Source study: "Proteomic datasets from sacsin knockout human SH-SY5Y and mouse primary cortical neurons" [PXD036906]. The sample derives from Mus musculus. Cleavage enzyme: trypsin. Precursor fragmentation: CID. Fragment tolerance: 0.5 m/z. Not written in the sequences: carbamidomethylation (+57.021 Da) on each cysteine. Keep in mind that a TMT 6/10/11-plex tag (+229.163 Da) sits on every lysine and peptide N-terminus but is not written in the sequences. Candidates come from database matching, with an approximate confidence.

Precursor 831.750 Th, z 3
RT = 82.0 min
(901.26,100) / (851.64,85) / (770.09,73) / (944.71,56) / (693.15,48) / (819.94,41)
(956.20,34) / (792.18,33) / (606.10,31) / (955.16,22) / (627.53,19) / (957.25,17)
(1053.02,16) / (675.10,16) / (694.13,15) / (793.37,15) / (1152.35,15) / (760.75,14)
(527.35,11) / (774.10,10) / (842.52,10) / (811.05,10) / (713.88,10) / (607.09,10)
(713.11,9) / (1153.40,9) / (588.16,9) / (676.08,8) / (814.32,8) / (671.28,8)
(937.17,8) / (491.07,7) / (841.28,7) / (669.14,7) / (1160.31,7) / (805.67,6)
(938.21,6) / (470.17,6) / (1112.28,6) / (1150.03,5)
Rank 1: YYLATDPVTGDLYVSDTNTR (very likely)
Modified residues: only the fixed ones
Elemental formula: C108[13C]4H170N25[15N]O38
Theoretical neutral mass: 2492.2274 Da
Intensity explained: 78%
Bonds covered: 10 of 19
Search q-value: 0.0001
From protein: Teneurin-3 (Tenm3, Q9WTS6)
Protein's organism: Mus musculus
Precursor neutral mass: 2492.228 Da
Order not shown by the fragments: Y1-L3, A4-T5, P7-V8, T9-D11, T17-R20
Matched peaks: 491.07 is y4+, 606.10 is y5+, 693.15 is y6+, 792.18 is y7+, 955.16 is y8+, 671.28 is y12++, 669.14 is b3+, 841.28 is b5+, 956.20 is b6+, 1152.35 is b8+, 713.11 is b11++, 770.09 is b12++, 851.64 is b13++, 901.26 is b14++, 944.71 is b15++, 588.16 is y5-H2O+, 675.10 is y6-H2O+, 774.10 is y7-H2O+, 937.17 is y8-H2O+, 607.09 is y5+ 13C, 694.13 is y6+ 13C, 793.37 is y7+ 13C, 957.25 is b6+ 13C, 1153.40 is b8+ 13C